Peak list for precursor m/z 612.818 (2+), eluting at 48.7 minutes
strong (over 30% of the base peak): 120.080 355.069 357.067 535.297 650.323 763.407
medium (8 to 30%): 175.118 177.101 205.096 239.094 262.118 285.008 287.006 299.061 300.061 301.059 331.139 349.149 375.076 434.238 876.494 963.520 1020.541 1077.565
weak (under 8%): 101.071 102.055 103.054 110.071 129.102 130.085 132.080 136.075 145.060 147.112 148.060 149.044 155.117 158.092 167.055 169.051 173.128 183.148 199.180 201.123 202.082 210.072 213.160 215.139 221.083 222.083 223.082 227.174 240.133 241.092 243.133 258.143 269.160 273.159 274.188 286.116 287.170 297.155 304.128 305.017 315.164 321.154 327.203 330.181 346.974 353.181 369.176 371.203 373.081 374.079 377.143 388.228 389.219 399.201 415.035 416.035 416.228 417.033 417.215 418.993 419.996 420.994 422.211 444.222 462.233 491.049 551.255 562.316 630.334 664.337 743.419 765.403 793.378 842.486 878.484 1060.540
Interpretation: FGGSLIDFNVR (good, 90%)
Modified residues: none; Formula: C56H85N15O16; Explained intensity: 56%; Backbone bonds with an ion: 10 of 10; Order taken from the database: none
Ions assigned: [(120.080, "imm. F"), (145.060, "internal-GS"), (158.092, "y1-NH3"), (173.128, "internal-SL-CO"), (175.118, "y1"), (177.101, "a2"), (199.180, "internal-LI-CO"), (201.123, "internal-SL"), (202.082, "internal-GGS"), (205.096, "b2"), (227.174, "internal-LI"), (240.133, "internal-GSL-H2O"), (258.143, "internal-GSL"), (262.118, "b3"), (274.188, "y2"), (315.164, "internal-GGSL"), (321.154, "a4"), (331.139, "b4-H2O"), (349.149, "b4"), (371.203, "y3-NH3"), (377.143, "internal-DFN"), (388.228, "y3"), (434.238, "a5"), (444.222, "b5-H2O"), (462.233, "b5"), (535.297, "y4"), (650.323, "y5"), (763.407, "y6"), (876.494, "y7"), (963.520, "y8"), (1020.541, "y9"), (1060.540, "y10-NH3"), (1077.565, "y10")]

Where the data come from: The peptides result from digestion with trypsin. MS/MS acquired on Q Exactive HF-X.